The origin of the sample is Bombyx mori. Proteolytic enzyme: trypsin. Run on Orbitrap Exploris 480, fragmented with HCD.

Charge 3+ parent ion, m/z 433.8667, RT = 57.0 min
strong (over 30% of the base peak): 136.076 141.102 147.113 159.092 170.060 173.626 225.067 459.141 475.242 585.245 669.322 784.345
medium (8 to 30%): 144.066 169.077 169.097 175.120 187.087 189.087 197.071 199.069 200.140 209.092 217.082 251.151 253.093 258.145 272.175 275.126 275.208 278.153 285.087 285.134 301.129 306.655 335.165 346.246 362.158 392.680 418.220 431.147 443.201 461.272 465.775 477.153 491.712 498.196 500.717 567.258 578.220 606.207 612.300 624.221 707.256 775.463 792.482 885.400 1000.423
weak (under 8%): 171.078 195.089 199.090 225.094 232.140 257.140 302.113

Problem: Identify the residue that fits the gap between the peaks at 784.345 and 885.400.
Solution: Measured gap 101.055 versus residue mass 101.048: a match to threonine (T).

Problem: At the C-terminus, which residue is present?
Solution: It is arginine (R).

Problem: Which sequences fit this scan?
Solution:
1) IWDTDGHGGWR: secure

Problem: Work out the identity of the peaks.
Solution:
  175.120 y1
  418.220 y3
  475.242 y4
  612.300 y5
  306.655 y5 2+
  669.322 y6
  335.165 y6 2+
  784.345 y7
  392.680 y7 2+
  885.400 y8
  443.201 y8 2+
  1000.423 y9
  500.717 y9 2+
  491.712 y9-H2O 2+
  585.245 y10-NH3 2+
  272.175 a2
  301.129 internal GGW
  159.092 immonium W

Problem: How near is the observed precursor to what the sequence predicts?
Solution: Taking 433.8670 as the calculated m/z, the error equals -0.7 ppm.

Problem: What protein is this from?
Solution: Sec13-like protein (732957, Q1HPY4), residues 46 to 56.

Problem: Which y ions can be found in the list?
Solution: y1, y3, y4, y5, y6, y7, y8 and y9.